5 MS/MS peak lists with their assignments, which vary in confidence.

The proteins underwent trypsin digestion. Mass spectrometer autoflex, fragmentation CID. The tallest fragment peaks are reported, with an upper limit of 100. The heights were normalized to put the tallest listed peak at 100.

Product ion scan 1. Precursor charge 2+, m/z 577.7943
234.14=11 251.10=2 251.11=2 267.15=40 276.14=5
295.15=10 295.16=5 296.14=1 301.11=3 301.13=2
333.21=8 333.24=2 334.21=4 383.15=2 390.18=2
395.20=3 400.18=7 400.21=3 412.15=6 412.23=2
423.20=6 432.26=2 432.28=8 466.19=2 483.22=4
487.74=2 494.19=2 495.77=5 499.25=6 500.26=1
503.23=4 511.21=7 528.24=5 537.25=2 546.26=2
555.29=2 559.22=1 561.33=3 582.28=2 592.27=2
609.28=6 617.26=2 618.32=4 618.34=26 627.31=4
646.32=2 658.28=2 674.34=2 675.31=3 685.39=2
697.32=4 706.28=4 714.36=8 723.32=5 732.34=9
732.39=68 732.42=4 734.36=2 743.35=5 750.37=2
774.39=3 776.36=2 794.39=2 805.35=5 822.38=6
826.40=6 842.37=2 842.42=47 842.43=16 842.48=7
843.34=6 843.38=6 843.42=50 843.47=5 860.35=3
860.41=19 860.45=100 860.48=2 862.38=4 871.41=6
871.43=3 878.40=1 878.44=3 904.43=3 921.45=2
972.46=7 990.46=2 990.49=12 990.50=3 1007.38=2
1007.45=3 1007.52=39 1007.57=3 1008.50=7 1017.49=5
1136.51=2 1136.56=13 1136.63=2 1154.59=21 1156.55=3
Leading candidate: FFQNGEVVSK
Assignment confidence: 99%
PTMs: none
Assigned peaks:
234.14,y2+
333.21,y3+
432.28,y4+
561.33,y5+
618.34,y6+
732.39,y7+
860.45,y8+
1007.52,y9+
295.15,b2+
423.20,b3+
537.25,b4+
723.32,b6+
822.38,b7+
921.45,b8+
714.36,y7-H2O+
842.43,y8-H2O+
843.42,y8-NH3+
990.49,y9-NH3+
706.28,b6-NH3+
805.35,b7-NH3+
904.43,b8-NH3+
990.46,b9-H2O+
267.15,a2+
395.20,a3+
1154.59,p+
301.11,int(NGE)
390.18,int(FQN)
400.18,int(NGEV)

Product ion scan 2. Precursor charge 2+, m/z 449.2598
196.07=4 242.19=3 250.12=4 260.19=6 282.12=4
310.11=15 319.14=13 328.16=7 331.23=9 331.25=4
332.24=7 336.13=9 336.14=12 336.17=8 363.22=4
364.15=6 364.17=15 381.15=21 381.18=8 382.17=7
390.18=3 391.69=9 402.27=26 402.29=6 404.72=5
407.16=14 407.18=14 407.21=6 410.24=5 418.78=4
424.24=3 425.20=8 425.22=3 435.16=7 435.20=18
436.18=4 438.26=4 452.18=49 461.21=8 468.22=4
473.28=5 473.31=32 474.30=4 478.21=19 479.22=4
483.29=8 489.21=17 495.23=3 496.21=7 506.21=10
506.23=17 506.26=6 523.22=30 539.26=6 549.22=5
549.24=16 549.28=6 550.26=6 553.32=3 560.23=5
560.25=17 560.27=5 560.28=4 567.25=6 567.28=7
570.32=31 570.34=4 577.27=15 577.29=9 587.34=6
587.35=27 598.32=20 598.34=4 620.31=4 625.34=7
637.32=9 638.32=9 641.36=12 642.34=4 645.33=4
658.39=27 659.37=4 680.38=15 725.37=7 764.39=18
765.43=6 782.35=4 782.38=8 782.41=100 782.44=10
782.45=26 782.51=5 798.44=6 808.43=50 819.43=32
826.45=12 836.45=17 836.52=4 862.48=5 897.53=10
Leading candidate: VT(-h2o)GANAAAIK
Assignment confidence: 85%
PTMs: dehydration on T2
Assigned peaks:
260.19,y2+
331.23,y3+
402.27,y4+
473.31,y5+
587.35,y6+
658.39,y7+
798.44,y9+
425.22,b5+
567.28,b7+
638.32,b8+
242.19,y2-H2O+
570.32,y6-NH3+
641.36,y7-NH3+
479.22,b6-NH3+
549.28,b7-H2O+
550.26,b7-NH3+
620.31,b8-H2O+

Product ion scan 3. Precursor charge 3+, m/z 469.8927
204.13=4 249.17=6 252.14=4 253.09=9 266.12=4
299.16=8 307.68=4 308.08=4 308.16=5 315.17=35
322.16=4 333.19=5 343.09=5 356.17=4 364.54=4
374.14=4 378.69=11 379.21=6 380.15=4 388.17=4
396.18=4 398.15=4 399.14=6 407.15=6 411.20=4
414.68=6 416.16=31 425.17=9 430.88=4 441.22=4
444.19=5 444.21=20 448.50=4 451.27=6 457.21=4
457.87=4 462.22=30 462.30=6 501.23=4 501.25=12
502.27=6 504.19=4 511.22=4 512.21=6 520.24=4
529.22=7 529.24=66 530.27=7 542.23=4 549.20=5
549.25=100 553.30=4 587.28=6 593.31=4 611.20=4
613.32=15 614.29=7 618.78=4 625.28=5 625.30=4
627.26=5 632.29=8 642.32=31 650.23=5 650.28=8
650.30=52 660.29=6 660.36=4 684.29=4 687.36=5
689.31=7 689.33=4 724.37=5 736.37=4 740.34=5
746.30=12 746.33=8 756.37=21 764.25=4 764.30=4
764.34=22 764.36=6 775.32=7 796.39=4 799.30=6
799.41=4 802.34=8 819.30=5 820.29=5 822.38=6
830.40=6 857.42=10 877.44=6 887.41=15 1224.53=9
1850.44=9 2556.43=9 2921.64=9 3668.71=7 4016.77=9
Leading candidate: YDHLINTSEEGK selected as M+2
Assignment confidence: 99%
PTMs: none
Assigned peaks:
204.13,y2+
462.22,y4+
549.25,y5+
650.30,y6+
764.34,y7+
416.16,b3+
529.24,b4+
642.32,b5+
756.37,b6+
378.69,b6++
857.42,b7+
315.17,y3-H2O+
444.21,y4-H2O+
632.29,y6-H2O+
746.33,y7-H2O+
398.15,b3-H2O+
511.22,b4-H2O+
388.17,a3+
501.25,a4+
253.09,int(DH)

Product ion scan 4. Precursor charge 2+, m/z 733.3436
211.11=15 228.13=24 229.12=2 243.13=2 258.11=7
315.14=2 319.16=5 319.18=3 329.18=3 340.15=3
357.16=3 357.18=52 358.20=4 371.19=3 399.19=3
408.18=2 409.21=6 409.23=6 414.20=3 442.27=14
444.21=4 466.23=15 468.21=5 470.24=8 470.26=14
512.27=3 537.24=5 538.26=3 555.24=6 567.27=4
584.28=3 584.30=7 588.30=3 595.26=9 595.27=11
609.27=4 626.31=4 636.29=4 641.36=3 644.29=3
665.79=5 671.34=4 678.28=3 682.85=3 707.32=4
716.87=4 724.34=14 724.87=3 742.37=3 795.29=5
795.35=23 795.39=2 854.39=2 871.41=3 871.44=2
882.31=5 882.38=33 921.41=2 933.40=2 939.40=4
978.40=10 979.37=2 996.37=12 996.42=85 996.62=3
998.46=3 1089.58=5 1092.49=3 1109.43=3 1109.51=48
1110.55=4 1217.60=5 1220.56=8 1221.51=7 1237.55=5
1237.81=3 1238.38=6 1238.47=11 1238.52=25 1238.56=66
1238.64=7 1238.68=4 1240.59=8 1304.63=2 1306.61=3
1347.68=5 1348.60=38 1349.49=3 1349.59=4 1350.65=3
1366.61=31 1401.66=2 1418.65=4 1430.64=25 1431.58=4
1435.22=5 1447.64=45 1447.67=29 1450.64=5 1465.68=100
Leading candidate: VQEINSAEEFD(cam)K
Assignment confidence: 60%
Other contenders: VQEINSAEEFDK(cam) (10%)
Same sequence; the site is what is uncertain.
Assigned peaks, assuming the first:
319.16,y2+
466.23,y3+
595.27,y4+
795.35,y6+
882.38,y7+
996.42,y8+
1109.51,y9+
1238.56,y10+
1366.61,y11+
228.13,b2+
357.18,b3+
470.26,b4+
584.30,b5+
671.34,b6+
742.37,b7+
871.41,b8+
1092.49,y9-NH3+
1348.60,y11-H2O+
1349.59,y11-NH3+
211.11,b2-NH3+
340.15,b3-NH3+
567.27,b5-NH3+
854.39,b8-NH3+
329.18,a3+
442.27,a4+
724.34,p-H2O++
1465.68,p+
243.13,int(EI)
371.19,int(QEI)
444.21,int(EINS)

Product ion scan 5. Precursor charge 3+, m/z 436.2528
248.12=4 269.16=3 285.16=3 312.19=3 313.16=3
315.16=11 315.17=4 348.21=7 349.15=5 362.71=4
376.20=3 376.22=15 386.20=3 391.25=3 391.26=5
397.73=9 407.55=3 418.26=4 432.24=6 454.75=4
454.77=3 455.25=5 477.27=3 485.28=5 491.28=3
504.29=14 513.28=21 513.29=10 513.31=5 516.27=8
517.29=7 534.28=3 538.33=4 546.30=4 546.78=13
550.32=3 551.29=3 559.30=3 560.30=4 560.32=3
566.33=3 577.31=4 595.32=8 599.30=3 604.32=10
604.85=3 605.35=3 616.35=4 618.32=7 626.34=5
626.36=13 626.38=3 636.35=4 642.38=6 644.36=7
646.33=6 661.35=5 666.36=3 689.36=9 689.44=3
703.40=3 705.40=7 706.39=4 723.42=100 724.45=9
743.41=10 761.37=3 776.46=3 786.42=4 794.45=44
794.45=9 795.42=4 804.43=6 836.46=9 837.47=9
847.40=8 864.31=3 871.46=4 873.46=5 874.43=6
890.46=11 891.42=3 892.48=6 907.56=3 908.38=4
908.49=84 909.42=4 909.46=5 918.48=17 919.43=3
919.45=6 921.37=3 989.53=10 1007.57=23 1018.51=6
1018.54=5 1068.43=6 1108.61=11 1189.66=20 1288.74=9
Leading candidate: VVTVNAPLHAGTK
Assignment confidence: 99%
PTMs: none
Assigned peaks:
376.22,y4+
513.28,y5+
626.36,y6+
723.42,y7+
794.45,y8+
397.73,y8++
908.49,y9+
454.75,y9++
1007.57,y10+
504.29,y10++
1108.61,y11+
513.31,b5+
705.40,y7-H2O+
706.39,y7-NH3+
546.30,y11-NH3++
1189.66,y12-H2O+
566.33,b6-H2O+
315.16,int(TVN)
348.21,int(PLH)